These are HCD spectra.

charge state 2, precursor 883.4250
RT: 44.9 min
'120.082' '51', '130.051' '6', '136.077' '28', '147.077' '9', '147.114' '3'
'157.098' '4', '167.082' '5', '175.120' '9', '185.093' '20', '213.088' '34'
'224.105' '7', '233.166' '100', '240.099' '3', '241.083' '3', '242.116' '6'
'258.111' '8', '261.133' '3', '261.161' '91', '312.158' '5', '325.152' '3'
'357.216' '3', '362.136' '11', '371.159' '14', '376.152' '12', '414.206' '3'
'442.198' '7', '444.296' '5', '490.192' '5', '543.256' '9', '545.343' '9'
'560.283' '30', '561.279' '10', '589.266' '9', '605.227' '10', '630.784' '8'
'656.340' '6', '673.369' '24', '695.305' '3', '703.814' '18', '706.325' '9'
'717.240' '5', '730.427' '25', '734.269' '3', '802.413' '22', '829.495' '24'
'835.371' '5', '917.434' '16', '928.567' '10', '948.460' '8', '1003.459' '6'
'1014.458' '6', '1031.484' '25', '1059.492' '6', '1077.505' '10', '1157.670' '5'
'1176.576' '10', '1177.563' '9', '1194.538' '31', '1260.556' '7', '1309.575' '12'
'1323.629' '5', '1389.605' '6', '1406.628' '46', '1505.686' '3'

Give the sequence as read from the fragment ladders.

The neutral mass of the precursor (m/z 883.4250, 2+) is 1764.835 Da.

The y ions, taken from the C-terminus, build up from water plus a proton (19.018):
y1 147.077: +128.059 = Q
y(n) 560.283: +413.206 = an open gap
y(n) 673.369: +113.086 = L/I
y(n) 802.413: +129.044 = E
y(n) 917.434: +115.021 = D
y(n) 1031.484: +114.050 = N
y(n) 1194.538: +163.054 = Y
y(n) 1309.575: +115.037 = D
y(n) 1406.628: +97.053 = P
y(n) 1505.686: +99.058 = V
Step from the last y ion to MH+: 260.16 = perhaps F + L/I (order unknown)

From these steps alone: [gap 260.16]VPDYNDEL[gap 413.206]Q. Any L could be I.

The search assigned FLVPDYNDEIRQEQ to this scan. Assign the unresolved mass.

FL weighs 260.152, for the gap of 260.16.
RQE weighs 413.202, for the gap of 413.206.
Peptide mass: 1764.832 Da (calculated).

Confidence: 0.99
Peak identities:
immonium F: 120.082
y1-NH3: 130.051
immonium Y: 136.077
y1: 147.077
int. PD-CO: 185.093
int. PD: 213.088
a2: 233.166
y2-H2O: 258.111
b2: 261.161
int. VPD: 312.158
int. PDY: 376.152
y4-NH3: 543.256
y4: 560.283
y9-NH3++: 589.266
int. PDYND: 605.227
y5-NH3: 656.340
y5: 673.369
y11-NH3++: 695.305
y11++: 703.814
int. PDYNDE: 734.269
y6: 802.413
y7: 917.434
y8-NH3: 1014.458
y8: 1031.484
y9: 1194.538
y10: 1309.575
y11-NH3: 1389.605
y11: 1406.628
y12: 1505.686